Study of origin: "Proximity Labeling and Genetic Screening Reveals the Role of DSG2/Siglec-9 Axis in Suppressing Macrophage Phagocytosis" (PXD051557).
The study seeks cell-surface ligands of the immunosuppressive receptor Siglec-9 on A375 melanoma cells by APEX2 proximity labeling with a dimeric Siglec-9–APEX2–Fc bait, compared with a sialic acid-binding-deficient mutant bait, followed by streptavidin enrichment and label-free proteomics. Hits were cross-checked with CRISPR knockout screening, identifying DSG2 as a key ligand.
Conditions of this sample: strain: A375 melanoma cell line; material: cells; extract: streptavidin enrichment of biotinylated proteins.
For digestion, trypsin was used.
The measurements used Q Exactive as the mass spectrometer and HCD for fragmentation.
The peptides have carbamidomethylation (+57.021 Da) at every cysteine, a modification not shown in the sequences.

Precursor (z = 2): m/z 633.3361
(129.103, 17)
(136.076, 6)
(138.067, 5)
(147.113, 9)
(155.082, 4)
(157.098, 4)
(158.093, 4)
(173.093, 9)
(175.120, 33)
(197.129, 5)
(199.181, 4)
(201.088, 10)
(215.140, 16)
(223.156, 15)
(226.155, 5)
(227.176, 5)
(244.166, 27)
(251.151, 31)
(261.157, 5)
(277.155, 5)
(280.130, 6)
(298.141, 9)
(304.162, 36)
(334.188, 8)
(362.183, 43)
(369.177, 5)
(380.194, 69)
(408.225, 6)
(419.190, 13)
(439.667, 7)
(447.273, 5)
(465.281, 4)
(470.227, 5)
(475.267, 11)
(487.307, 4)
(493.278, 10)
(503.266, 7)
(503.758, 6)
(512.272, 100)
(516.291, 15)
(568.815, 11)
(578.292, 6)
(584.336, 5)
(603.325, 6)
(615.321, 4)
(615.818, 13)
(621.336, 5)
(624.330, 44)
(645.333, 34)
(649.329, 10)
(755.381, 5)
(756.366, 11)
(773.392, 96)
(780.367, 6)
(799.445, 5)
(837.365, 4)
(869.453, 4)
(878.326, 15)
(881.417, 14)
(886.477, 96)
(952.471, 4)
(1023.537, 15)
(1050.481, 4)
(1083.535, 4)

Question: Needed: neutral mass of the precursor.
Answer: M = (m/z − 1.00728) × 2 = 1264.658 Da.

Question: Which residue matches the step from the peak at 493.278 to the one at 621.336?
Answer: Peak-to-peak difference 128.058; matches glutamine (Q), residue mass 128.059.

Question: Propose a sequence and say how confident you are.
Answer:
1. ELHLQENNIR 99%

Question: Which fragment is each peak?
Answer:
y1-NH3 158.09
y1 175.12
a2 215.14
internal LH-CO 223.16
internal LH 251.15
b3-H2O 362.18
b3 380.19
a4 465.28
b4-H2O 475.27
b4 493.28
y8-H2O++ 503.27
y8-NH3++ 503.76
y8++ 512.27
y4 516.29
y9++ 568.82
b5-H2O 603.33
b5 621.34
p-H2O++ 624.33
y5 645.33
y6-H2O 755.38
y6-NH3 756.37
y6 773.39
y7-NH3 869.45
y7 886.48
y8 1023.54

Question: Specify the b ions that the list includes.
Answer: b3, b4 and b5.

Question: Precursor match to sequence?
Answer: Using the theoretical m/z of 633.3335, one obtains an error of +4.1 ppm.

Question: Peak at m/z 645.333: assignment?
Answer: m/z 645.333 is due to y5, that is, the last 5 residues (ENNIR), charge 1+.

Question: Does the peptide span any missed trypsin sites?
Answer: Count: 0.